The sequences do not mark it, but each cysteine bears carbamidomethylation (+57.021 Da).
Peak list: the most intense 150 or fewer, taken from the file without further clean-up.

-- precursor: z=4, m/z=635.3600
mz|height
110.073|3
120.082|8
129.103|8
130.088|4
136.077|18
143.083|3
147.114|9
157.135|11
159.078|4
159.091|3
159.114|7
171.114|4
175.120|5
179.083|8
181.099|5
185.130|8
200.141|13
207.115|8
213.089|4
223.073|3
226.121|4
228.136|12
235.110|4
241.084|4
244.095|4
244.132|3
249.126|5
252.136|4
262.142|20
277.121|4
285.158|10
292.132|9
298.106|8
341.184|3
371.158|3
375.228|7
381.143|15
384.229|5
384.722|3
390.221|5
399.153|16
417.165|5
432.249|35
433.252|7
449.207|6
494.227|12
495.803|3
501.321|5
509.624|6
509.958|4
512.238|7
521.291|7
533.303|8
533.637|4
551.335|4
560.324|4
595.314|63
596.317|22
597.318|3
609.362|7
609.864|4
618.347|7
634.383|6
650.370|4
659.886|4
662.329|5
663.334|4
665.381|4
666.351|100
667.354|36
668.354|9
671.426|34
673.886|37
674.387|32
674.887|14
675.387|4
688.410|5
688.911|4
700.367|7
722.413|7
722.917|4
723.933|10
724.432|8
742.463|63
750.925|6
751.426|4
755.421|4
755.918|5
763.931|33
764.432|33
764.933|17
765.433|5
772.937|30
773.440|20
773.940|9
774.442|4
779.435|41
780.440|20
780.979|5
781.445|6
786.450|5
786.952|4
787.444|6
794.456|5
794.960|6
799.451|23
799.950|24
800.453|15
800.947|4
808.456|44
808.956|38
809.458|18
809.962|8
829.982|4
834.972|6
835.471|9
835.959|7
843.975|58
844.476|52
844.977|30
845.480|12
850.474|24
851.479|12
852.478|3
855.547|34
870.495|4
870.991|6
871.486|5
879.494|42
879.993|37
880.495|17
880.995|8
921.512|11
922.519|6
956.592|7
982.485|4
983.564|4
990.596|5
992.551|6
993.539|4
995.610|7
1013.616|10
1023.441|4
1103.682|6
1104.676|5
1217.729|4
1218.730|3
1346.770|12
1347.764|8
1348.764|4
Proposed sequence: [Acetyl]-IAGLNVLRIINEPTAAAIAYGLDK (0.90)
Monoisotopic mass: 2537.4217 Da
Stretches of unproven order: I1-T14
Ions assigned:
mz,ion
666.351,y6
595.314,y5
779.435,y7
667.354,y6 M+1
432.249,y4
850.474,y8
596.317,y5 M+1
262.142,y2
780.440,y7 M+1
136.077,Imm-Y
851.479,y8 M+1
921.512,y9
285.158,internal-GLN
668.354,y6 M+2
292.132,internal-AYG
147.114,y1
129.103,y1-H2O
433.252,y4 M+1
375.228,y3
449.207,internal-YGLD
992.551,y10
922.519,y9 M+1
781.445,y7 M+2
390.221,y7++
384.229,internal-GLNV
130.088,y1-NH3
852.478,y8 M+2
341.184,internal-PTAA
597.318,y5 M+2
244.132,y2-H2O

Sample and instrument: The sample analysed here came from Homo sapiens. Ions fragmented via HCD.